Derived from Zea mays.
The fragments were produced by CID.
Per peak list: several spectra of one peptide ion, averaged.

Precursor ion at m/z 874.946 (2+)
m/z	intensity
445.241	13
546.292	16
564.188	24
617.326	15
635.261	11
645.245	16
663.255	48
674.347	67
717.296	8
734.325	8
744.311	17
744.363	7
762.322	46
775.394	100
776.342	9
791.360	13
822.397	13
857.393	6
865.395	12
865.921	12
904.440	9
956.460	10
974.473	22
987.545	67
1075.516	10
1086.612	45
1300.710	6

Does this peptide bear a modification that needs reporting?
No modification to report.

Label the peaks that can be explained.
445.241 = y5; 546.292 = y6 +T; 617.326 = y7 +A; 674.347 = y8 +G; 775.394 = y9 +T; 987.545 = y11 +LV; 1086.612 = y12 +V; 1300.710 = y14 +DV; 564.188 = b5; 663.255 = b6 +V; 762.322 = b7 +V; 974.473 = b9 +LV; 1075.516 = b10 +T; 645.245 = b6-H2O; 744.311 = b7-H2O; 857.393 = b8-H2O; 956.460 = b9-H2O; 635.261 = a6; 734.325 = a7; 865.921 = p-H2O 2+

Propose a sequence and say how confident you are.
METSDVVLVTGATGGVGR 0.99

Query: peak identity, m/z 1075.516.
m/z 1075.516: b10, the first 10 residues (METSDVVLVT), charge 1+.

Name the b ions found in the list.
b5, b6, b7, b9 and b10.

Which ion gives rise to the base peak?
Identity of m/z 775.394: y9 - the last 9 residues (TGATGGVGR), charge 1+.